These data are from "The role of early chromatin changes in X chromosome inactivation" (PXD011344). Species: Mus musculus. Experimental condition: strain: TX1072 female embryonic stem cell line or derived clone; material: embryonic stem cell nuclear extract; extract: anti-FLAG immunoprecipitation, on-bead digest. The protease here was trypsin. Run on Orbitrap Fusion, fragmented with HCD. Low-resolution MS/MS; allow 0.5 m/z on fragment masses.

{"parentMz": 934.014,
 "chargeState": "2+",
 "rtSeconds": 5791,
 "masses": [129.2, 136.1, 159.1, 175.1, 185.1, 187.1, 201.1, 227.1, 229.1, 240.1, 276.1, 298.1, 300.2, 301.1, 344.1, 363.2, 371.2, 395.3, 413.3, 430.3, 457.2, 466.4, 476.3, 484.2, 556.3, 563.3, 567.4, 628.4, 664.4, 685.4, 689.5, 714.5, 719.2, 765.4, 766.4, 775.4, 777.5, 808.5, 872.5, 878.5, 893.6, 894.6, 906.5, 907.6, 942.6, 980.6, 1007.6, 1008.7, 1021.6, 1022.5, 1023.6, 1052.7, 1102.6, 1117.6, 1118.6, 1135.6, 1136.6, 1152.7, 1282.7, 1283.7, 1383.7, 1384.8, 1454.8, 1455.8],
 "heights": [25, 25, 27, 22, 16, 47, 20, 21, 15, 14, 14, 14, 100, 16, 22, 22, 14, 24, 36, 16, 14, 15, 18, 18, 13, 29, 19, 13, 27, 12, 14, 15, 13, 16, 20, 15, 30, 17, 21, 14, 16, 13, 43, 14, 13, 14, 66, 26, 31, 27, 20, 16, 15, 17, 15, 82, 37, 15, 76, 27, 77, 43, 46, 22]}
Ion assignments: y1 +R at 175.1, y2 +T at 276.1, y3 +S at 363.2, y4 +L at 476.3, y5 +S at 563.3, y6 +T at 664.4, y7 +L at 777.5, y8 +E at 906.5, y9 +T at 1007.6, y10 +Q at 1135.6, y11 +F at 1282.7, y12 +T at 1383.7, y13 +A at 1454.8, b2 +SV at 187.1, b3 +L at 300.2, b4 +L at 413.3, b5 +A at 484.2, y10-H2O at 1117.6, b4-H2O at 395.3, b5-H2O at 466.4, b6-H2O at 567.4, b7-H2O at 714.5, a2 at 159.1, y8 isotope at 907.6, y9 isotope at 1008.7, y10 isotope at 1136.6, y11 isotope at 1283.7, y12 isotope at 1384.8, y13 isotope at 1455.8
Interpretation: SVLLATFQTELTSLSTR, probability 99%
Modified residues: none; Theoretical neutral mass: 1866.0098 Da; Cleavages seen: 15 of 16; Neutral mass: 1866.013 Da; Order not shown by the fragments: S1-V2